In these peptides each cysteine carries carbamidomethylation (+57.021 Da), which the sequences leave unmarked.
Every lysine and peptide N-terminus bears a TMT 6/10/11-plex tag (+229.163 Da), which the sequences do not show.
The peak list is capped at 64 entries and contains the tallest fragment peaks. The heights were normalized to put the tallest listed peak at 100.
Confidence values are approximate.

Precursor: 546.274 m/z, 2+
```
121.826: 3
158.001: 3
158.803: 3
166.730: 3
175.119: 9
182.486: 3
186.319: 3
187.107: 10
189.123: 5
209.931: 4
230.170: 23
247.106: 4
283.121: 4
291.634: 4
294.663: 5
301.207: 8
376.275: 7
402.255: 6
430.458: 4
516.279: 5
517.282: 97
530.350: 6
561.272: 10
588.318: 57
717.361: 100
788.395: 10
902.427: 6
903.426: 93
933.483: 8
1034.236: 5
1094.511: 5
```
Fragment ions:
189.123: y2+
301.207: b1+
402.255: b2+
517.282: b3+
588.318: b4+
717.361: b5+
788.395: b6+
903.426: b7+
230.170: tag ion
First choice: ATDAEADVA 99%
Modified residues: only the fixed ones
Chemical formula: C42[13C]4H75N10[15N]O19
Monoisotopic mass: 1090.5345 Da
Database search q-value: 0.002
Order taken from the database: V8-A9

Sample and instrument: Sampled organism(s): Homo sapiens. Experimental condition: material: lung tissue; clinical group: never-smoker lung adenocarcinoma without EGFR or ALK alteration; extract: tryptic peptides, high-pH reversed-phase fraction, global proteome; fraction: 12. Proteolysis: trypsin. Setup: Q Exactive, HCD.